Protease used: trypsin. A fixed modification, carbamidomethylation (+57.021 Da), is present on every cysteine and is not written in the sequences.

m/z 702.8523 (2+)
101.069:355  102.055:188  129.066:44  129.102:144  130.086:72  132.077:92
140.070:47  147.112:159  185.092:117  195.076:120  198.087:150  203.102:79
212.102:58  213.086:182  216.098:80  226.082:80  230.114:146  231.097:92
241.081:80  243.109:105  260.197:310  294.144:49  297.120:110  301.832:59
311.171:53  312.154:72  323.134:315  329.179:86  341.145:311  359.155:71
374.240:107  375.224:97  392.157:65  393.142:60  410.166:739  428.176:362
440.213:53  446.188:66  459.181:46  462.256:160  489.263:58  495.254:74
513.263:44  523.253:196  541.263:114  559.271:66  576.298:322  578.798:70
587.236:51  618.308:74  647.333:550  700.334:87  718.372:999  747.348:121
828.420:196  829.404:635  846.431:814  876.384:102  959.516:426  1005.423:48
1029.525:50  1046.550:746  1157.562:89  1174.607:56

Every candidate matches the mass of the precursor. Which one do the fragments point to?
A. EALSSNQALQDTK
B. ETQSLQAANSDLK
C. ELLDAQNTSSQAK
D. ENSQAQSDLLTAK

The peptide is ETQSLQAANSDLK (B).

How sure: 99%
Identified fragments: a1 at 102.06, y1-18 at 129.10, y1-17 at 130.09, y1 at 147.11, QS-18 internal at 198.09, a2 at 203.10, TQ-18 internal at 212.10, b2-18 at 213.09, QS internal at 216.10, TQ internal at 230.11, b2 at 231.10, y2 at 260.20, QSL-18 internal at 311.17, QSL internal at 329.18, b3-18 at 341.15, b3 at 359.16, y3 at 375.22, b4-18 at 428.18, b4 at 446.19, y4 at 462.26, b5-18 at 541.26, b5 at 559.27, y5 at 576.30, y11-18(2+) at 578.80, y6 at 647.33, y7 at 718.37, y8-18 at 828.42, b8 at 829.40, y8 at 846.43, y9 at 959.52, y10-17 at 1029.53, y10 at 1046.55, y11 at 1174.61
Another precursor seems to contribute: NQLDKDEEEEEEEDGGIK (3+, m/z 702.64): b2 at 243.11, y4 at 374.24, y5 at 489.26, y6 at 618.31, y7 at 747.35